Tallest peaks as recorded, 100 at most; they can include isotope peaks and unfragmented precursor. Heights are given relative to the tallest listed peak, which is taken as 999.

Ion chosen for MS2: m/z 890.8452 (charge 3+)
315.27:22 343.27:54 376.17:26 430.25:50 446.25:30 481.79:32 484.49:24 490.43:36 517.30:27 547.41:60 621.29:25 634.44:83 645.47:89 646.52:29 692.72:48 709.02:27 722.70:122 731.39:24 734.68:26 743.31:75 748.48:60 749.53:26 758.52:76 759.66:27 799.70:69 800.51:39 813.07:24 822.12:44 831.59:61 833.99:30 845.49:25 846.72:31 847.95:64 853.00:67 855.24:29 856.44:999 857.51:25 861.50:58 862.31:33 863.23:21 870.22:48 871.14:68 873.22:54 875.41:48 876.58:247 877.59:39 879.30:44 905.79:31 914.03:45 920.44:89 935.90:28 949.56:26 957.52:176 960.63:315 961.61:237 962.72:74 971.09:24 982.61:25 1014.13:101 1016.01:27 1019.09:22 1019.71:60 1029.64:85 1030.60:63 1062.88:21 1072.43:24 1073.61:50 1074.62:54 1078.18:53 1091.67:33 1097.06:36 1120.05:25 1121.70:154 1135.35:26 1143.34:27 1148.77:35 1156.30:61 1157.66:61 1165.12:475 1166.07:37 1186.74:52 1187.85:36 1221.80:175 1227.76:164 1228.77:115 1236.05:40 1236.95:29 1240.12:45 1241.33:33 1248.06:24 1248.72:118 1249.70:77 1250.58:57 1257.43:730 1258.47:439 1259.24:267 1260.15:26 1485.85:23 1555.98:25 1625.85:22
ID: [+229.1629]-LSSQISDLLTRPTPALNSGGGK[+229.1629] (confidence 0.99)
Chemical formula: C110[13C]8H202N30[15N]2O37
Mass error: +0.7 ppm
Share of listed intensity explained: 44%
Species: Homo sapiens
Precursor neutral mass: 2669.514 Da
Order not fixed by the main ion series: T10-R11, P12-T13, A15-L16, G20-K22
What each peak is:
y3	490.43
y4	547.41
y5	634.44
y6	748.48
y9	1029.64
y11	1227.76
y14^2	799.70
y15^2	856.44
y17^2	957.52
y21^2	1165.12
b1	343.27
b2	430.25
b3	517.30
b4	645.47
b5	758.52
b6	845.49
b7	960.63
b8	1073.61
b9	1186.74
b11^2	722.70
b14^2	870.22
b17^2	1019.09
a1	315.27
b4 M+1	646.52
y6 M+1	749.53
b5 M+1	759.66
b7 M+1	961.61
y9 M+1	1030.60
b9 M+1	1187.85
y11 M+1	1228.77

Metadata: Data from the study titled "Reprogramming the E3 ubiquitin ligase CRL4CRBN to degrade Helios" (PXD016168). Sample organism: Homo sapiens. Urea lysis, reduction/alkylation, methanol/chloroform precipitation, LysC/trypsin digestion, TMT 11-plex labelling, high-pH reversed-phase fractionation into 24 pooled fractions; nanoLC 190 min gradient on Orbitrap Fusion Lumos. Conditions of this sample: run type: fraction series; strain: Jurkat; material: cells; health: T-cell acute lymphoblastic leukemia cell line; time: 4 hours; tmt channels: vehicle (DMSO) x3, ALV1 1 µM, ALV2 1 µM; fraction: 23. The proteins were cleaved with trypsin. The instrument in this experiment was Orbitrap Fusion Lumos; ions were fragmented by CID. MS2 resolution: low (0.5 m/z tolerance).